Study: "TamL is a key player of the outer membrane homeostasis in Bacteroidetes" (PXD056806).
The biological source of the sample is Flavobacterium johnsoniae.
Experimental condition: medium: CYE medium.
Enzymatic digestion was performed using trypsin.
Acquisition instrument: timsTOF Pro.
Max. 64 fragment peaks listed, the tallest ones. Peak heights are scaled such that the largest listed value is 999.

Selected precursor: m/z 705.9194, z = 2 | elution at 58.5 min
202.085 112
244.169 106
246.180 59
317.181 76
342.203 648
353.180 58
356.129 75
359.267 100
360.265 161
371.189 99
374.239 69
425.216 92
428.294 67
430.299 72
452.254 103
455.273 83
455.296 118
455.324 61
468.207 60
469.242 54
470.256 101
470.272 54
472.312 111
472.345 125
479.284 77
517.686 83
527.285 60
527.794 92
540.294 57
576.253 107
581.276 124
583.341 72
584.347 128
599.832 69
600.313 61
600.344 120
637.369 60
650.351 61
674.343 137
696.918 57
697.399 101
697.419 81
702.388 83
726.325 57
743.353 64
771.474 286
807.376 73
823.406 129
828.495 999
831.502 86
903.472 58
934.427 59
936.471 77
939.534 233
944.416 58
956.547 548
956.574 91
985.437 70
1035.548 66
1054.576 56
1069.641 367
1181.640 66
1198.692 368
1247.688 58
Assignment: VIELQGGQNIIVK - secure
Modified residues: none
Formula: C63H111N17O19
Intensity explained: 54%
Cleavages seen: 9 of 12
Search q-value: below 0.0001
What each peak is:
- 246.180: y2
- 359.267: y3
- 472.345: y4
- 771.474: y7
- 828.495: y8
- 956.547: y9
- 1069.641: y10
- 1198.692: y11
- 599.832: y11 2+
- 342.203: b3
- 583.341: b5
- 697.399: b7
- 455.324: y4-NH3
- 697.419: y6-NH3
- 939.534: y9-NH3
- 470.272: y9-NH3 2+
- 1181.640: y11-NH3
- 1035.548: b10-NH3
- 1247.688: b12-NH3
- 696.918: prec-H2O 2+